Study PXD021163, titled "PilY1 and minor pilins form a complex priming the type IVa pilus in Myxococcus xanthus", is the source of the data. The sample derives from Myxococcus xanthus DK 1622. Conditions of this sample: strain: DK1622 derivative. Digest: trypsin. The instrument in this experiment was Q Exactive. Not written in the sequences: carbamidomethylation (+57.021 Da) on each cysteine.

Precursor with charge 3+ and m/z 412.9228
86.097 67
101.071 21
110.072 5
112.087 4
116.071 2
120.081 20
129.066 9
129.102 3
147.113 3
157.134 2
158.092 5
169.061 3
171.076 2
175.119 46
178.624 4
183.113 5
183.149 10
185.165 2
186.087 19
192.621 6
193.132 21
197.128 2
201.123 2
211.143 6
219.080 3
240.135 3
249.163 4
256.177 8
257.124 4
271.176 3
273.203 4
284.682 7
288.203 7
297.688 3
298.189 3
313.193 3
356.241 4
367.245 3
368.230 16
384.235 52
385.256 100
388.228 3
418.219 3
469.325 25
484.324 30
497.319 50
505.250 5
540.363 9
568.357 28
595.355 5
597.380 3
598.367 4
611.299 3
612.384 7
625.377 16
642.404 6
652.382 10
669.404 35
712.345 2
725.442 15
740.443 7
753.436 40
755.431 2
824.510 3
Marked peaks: y1 at 175.12 | y2 at 288.20 | y3 at 385.26 | y3++ at 193.13 | y4 at 484.32 | y5 at 612.38 | y6 at 669.40 | y7 at 740.44 | b2 at 256.18 | b3 at 384.24 | b3++ at 192.62 | b4 at 497.32 | b4++ at 249.16 | b5 at 568.36 | b5++ at 284.68 | b6 at 625.38 | b6++ at 313.19 | b7 at 753.44 | y1-NH3 at 158.09 | y2-NH3 at 271.18 | y3-H2O at 367.25 | y3-NH3 at 368.23 | y5-NH3 at 595.36 | y6-NH3 at 652.38 | b2-NH3++ at 120.08 | a3 at 356.24 | a4 at 469.33 | a5 at 540.36 | a6 at 597.38 | a7 at 725.44 | internal AG at 129.07 | internal PL-CO at 183.15 | internal GQ at 186.09 | internal VP at 197.13 | internal PL at 211.14 | internal AGQ at 257.12 | L/I immonium at 86.10 | Q immonium at 101.07 | R-NH3 immonium at 112.09
Suggested sequence: RVQLAGQVPLR, probability 99%
Mods: none; Chemical formula: C54H97N19O14; Theoretical neutral mass: 1235.7462 Da; Error: +0.3 ppm; Share of listed intensity explained: 90%; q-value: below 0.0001; Neutral mass: 1235.747 Da; Stretches of unproven order: R1-V2